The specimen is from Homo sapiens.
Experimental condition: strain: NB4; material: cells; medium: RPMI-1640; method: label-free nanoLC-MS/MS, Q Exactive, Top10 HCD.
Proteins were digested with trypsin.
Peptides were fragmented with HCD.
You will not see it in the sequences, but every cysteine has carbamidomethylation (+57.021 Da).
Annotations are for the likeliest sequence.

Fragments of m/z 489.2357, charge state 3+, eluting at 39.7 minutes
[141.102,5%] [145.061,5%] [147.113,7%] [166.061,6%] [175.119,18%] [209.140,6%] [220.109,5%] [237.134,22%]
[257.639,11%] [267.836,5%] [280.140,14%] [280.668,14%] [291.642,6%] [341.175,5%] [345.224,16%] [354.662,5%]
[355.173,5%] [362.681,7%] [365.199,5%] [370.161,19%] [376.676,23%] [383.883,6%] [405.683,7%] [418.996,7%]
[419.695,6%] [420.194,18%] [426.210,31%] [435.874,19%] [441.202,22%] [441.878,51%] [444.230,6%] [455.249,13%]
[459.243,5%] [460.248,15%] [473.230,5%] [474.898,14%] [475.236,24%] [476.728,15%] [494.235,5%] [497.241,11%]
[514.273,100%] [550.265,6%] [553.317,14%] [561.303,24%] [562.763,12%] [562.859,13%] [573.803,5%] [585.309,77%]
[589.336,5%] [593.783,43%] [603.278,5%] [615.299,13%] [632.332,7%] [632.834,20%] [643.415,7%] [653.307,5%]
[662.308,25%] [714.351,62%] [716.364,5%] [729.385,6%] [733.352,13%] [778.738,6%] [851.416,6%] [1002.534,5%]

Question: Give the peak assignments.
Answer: {"y1": 175.12, "y4^2+": 257.64, "b2": 280.14, "b6^2+": 376.68, "y7^2+": 426.21, "b7^2+": 441.20, "y11^3+": 441.88, "y8^2+": 476.73, "y4-17": 497.24, "y4": 514.27, "y9^2+": 550.27, "y5": 585.31, "y10^2+": 593.78, "b5": 615.30, "y11-18^2+": 653.31, "y11^2+": 662.31, "y6": 714.35, "precursor^2+": 733.35, "y7": 851.42}

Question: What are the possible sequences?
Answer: (+43.01)-VHSFTHEAPNQR
Probability: 0.99